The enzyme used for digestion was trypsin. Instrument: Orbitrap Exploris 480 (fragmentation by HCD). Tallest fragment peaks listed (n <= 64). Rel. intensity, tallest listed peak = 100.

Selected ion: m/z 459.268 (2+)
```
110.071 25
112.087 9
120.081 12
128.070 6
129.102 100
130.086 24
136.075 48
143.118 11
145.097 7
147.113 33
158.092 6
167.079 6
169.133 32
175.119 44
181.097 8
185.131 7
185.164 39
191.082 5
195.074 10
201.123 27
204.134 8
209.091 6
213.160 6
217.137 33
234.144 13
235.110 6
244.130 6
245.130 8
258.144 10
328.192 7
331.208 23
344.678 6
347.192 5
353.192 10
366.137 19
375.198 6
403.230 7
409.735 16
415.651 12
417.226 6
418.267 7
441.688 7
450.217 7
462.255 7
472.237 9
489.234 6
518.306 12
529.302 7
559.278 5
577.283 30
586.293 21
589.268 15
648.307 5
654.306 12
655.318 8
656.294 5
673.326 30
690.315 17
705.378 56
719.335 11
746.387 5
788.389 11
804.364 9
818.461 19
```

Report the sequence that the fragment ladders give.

Precursor neutral mass is 916.521 Da (m/z 459.268, charge state 2+).

y series | from C-terminus | start H2O + H+ (19.018):
y1 147.113: +128.095 = K
y2 234.144: +87.031 = S
y4 462.255: +228.111 = a gap that may be D + L/I, or E + V, or M + P (this step gives no order)
y5 577.283: +115.028 = D
y6 705.378: +128.095 = K
y7 818.461: +113.083 = L/I
From the final y ion to the whole peptide (MH+): 99.07 = V

Putting the steps together: VLKD<gap 228.111>SK. This is not a full sequence. Leu and Ile weigh the same, so both are written L.

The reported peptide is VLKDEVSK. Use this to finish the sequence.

228.111 Da is EV, whose residues add up to 228.111.
Peptide mass: 916.523 Da (calculated).

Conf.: confident
Ions assigned:
y1 147.113
y2 234.144
y4 462.255
y5 577.283
y6 705.378
y6++ 353.192
y7 818.461
y7++ 409.735
b2 213.160
y1-H2O 129.102
y1-NH3 130.086
y5-H2O 559.278
y6-NH3++ 344.678
a2 185.164
internal KDEV 472.237